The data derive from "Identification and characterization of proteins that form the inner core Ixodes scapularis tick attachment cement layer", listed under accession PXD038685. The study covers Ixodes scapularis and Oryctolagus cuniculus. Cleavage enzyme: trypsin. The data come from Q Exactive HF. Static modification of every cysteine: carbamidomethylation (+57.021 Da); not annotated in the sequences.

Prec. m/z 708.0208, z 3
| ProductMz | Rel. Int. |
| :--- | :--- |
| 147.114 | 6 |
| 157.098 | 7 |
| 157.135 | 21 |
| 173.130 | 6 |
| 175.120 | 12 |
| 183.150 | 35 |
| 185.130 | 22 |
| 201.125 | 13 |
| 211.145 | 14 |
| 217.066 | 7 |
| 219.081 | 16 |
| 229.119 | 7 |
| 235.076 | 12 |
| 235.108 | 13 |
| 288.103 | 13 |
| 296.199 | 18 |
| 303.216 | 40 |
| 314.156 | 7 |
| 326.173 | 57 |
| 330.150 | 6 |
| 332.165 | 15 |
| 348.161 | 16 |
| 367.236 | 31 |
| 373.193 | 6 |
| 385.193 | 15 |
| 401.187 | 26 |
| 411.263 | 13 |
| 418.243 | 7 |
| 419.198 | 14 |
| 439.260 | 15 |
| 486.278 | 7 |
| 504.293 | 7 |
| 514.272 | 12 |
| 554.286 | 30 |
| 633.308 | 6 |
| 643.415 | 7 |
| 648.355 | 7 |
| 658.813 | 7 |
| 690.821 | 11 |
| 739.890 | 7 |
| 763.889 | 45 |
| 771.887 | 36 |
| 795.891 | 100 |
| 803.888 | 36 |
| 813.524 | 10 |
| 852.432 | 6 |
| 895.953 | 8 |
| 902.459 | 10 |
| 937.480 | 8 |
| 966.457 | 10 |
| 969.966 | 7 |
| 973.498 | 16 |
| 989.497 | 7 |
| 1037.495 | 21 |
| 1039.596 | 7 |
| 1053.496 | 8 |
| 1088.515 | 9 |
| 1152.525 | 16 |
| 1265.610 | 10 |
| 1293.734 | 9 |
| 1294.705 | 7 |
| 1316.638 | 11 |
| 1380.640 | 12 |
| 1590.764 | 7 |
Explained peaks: y1 +K = 147.114; y2 +R = 303.216; y3 +D = 418.243; y5 +MV = 648.355; y8 +GM[Oxidation]N = 966.457; y9 +A = 1037.495; y10 +D = 1152.525; y11 +I = 1265.610; y11++ = 633.308; y12 +D = 1380.640; y12++ = 690.821; y14 +PI = 1590.764; y14++ = 795.891; y15++ +I = 852.432; y16++ +S = 895.953; b2 +IA = 185.130; b3 +M[Oxidation] = 332.165; b4 +S = 419.198; y6-NH3++ = 373.193; y8-CH4SO = 902.459; y9-CH4SO = 973.498; y12-CH4SO = 1316.638; y14-CH4SO++ = 763.889; b3-H2O = 314.156; b4-H2O = 401.187; b5-H2O = 514.272; a2 = 157.135; int(PID) = 326.173; int(M[Oxidation]SI-H2O) = 330.150; int(M[Oxidation]SI) = 348.161; int(SIPI) = 411.263; int(IPID) = 439.260; int(PIDID) = 554.286
Call: IAM[Oxidation]SIPIDIDAGM[Oxidation]NMVDRK
Reliability: 95%
Elemental formula: C88H152N24O30S3; Cleavages seen: 13 of 18; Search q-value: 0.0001; Protein: Putative vitellogenin-1 (A0A4D5RFE2); Residues: 499-517; Species: Ixodes scapularis; Observed mass: 2121.041 Da; Order not shown by the fragments: I1-A2, P6-I7, G12-N14, M15-V16